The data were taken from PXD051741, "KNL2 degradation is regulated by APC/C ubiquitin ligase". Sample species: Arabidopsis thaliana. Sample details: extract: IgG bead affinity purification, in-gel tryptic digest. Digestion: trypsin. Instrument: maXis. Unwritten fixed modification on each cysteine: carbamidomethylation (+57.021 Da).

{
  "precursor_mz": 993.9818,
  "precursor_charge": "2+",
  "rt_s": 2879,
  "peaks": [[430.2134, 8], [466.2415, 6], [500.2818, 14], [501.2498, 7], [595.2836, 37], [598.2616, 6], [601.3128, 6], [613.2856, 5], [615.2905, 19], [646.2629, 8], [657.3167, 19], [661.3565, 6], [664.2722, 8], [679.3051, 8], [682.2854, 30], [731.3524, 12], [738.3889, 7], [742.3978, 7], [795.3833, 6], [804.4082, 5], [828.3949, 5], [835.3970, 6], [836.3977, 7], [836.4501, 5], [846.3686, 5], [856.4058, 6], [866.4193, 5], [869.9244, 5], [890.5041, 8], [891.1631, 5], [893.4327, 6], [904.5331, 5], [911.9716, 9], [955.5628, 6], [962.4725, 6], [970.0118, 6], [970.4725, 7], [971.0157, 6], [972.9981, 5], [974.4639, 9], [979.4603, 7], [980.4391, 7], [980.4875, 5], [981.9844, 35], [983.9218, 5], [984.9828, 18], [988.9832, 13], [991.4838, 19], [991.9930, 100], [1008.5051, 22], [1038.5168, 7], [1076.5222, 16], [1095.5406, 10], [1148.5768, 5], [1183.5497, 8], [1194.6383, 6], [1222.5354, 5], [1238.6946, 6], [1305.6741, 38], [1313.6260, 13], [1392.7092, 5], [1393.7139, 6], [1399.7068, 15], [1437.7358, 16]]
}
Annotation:
- 1008.51: y8
- 1095.54: y9
- 1305.67: y11
- 1392.71: y12
- 804.41: y15++
- 682.29: b7
- 979.46: b10
- 1076.52: b11
- 893.43: y7-H2O
- 991.48: y8-NH3
- 795.38: y15-H2O++
- 664.27: b7-H2O
- 984.98: prec-H2O++
- 1393.71: y12 isotope
Proposed peptide: FMTSGASPLSPEVM(ox)EFLK (confidence 90%)
Modifications: oxidation on M14
Error: +0.6 ppm
Matched intensity: 27%
Neutral mass: 1985.949 Da
Order not fixed by the main ion series: F1-T3, S4-A6, P8-L9, E12-K18